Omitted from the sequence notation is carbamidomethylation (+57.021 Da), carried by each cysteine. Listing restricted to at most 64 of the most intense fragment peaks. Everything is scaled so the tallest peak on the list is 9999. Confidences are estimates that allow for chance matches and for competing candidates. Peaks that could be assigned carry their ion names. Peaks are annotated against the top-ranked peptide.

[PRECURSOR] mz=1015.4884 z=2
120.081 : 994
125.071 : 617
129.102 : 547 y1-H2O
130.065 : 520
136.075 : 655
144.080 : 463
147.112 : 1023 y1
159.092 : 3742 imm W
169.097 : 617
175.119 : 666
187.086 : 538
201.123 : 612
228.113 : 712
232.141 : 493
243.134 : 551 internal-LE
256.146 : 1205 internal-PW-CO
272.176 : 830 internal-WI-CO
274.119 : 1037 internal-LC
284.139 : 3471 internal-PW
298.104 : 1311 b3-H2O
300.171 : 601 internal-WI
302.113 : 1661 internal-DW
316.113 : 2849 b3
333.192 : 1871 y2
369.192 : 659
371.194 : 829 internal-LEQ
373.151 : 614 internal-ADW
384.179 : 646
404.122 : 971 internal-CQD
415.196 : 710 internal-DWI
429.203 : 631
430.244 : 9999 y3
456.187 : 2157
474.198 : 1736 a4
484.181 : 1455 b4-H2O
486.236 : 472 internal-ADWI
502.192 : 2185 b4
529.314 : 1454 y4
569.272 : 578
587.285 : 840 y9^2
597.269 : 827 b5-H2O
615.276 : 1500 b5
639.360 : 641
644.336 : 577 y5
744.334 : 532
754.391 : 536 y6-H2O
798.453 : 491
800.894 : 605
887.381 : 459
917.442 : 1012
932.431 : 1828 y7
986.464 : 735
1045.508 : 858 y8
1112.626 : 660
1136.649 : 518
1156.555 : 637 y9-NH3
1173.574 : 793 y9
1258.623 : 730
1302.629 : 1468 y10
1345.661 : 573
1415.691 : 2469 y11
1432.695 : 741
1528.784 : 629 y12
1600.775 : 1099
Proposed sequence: EADWILEQLCQDVPWK (99%)
Molecular formula: C92H136N22O28S
Calculated mass: 2028.9615 Da
Mass error: +0.4 ppm
Cleavages seen: 12 of 15
Order not fixed by the main ion series: E1-D3, C10-Q11

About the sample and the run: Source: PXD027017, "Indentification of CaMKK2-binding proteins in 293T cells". This sample is of Homo sapiens origin. The sample: strain: HEK293T; material: cells; genotype: Flag empty vector; treatment: pull-down control (Flag empty vector); extract: anti-Flag immunoprecipitate. Protease used: trypsin. Instrument used: Q Exactive. Fragmentation used: HCD.